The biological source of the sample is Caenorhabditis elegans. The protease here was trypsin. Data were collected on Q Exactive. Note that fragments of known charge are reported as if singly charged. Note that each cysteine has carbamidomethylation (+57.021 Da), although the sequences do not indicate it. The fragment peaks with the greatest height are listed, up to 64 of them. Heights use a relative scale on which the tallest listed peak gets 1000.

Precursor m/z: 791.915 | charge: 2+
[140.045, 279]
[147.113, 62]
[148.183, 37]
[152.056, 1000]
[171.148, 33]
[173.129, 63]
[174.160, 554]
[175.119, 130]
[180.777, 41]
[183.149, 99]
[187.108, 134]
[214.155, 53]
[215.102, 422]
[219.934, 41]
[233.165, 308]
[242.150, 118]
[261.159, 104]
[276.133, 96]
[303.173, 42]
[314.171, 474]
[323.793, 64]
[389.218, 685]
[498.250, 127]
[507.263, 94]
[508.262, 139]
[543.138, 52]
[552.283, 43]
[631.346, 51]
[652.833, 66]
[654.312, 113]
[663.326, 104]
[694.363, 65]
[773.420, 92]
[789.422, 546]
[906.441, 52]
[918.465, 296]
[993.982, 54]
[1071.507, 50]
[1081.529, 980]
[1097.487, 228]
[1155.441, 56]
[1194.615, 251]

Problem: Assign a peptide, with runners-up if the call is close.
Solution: {"IFQIYEGTSQIQR": "confident"}

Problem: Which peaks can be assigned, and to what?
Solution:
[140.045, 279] n/a
[147.113, 62] n/a
[148.183, 37] n/a
[152.056, 1000] n/a
[171.148, 33] n/a
[173.129, 63] n/a
[174.160, 554] n/a
[175.119, 130] y1
[180.777, 41] n/a
[183.149, 99] n/a
[187.108, 134] n/a
[214.155, 53] QI-CO internal
[215.102, 422] n/a
[219.934, 41] n/a
[233.165, 308] a2
[242.150, 118] QI internal
[261.159, 104] b2
[276.133, 96] FQ internal
[303.173, 42] y2
[314.171, 474] n/a
[323.793, 64] n/a
[389.218, 685] b3
[498.250, 127] n/a
[507.263, 94] n/a
[508.262, 139] n/a
[543.138, 52] n/a
[552.283, 43] FQIY internal
[631.346, 51] y5
[652.833, 66] y11-H2O++
[654.312, 113] n/a
[663.326, 104] n/a
[694.363, 65] n/a
[773.420, 92] n/a
[789.422, 546] y7
[906.441, 52] n/a
[918.465, 296] y8
[993.982, 54] n/a
[1071.507, 50] n/a
[1081.529, 980] y9
[1097.487, 228] n/a
[1155.441, 56] n/a
[1194.615, 251] y10

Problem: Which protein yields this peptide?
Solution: Medium-chain specific acyl-CoA dehydrogenase, mitochondrial (acdh-7, Q22781), residues 383 to 395.

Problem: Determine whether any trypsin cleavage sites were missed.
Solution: None present.

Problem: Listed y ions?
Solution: y1, y2, y5, y7, y8, y9 and y10.